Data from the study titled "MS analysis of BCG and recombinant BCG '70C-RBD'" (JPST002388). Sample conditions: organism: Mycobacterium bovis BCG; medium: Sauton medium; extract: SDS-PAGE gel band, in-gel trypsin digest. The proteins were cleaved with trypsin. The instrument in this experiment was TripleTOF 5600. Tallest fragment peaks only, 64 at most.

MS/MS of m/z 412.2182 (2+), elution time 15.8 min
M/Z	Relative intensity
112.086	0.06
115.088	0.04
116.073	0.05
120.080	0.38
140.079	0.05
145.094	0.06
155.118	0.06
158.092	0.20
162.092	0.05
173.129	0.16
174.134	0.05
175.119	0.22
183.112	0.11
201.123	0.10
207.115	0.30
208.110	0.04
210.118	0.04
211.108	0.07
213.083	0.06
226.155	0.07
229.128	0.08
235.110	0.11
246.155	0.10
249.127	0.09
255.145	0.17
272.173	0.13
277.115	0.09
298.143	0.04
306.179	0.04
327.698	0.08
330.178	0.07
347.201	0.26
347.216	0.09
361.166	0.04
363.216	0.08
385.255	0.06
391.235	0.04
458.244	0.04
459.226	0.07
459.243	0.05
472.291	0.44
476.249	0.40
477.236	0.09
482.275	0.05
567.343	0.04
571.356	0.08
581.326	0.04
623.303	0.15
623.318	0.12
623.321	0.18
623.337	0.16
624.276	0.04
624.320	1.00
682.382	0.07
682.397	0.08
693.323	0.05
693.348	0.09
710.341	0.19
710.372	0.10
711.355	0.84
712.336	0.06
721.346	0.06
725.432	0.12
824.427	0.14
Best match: LSFETAR
P(correct): 99%
Molecular formula: C36H58N10O12 | Share of listed intensity explained: 33% | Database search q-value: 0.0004 | Observed mass: 822.422 Da
Matched peaks: 112.086 [R-NH3 immonium], 120.080 [F immonium], 158.092 [y1-NH3], 173.129 [a2], 174.134 [a2 isotope], 175.119 [y1], 183.112 [b2-H2O], 201.123 [b2], 229.128 [y2-NH3], 246.155 [y2], 330.178 [b3-H2O], 347.201 [y3], 458.244 [y4-H2O], 459.226 [b4-H2O], 476.249 [y4], 477.236 [b4], 623.318 [y5], 693.323 [y6-NH3], 710.341 [y6]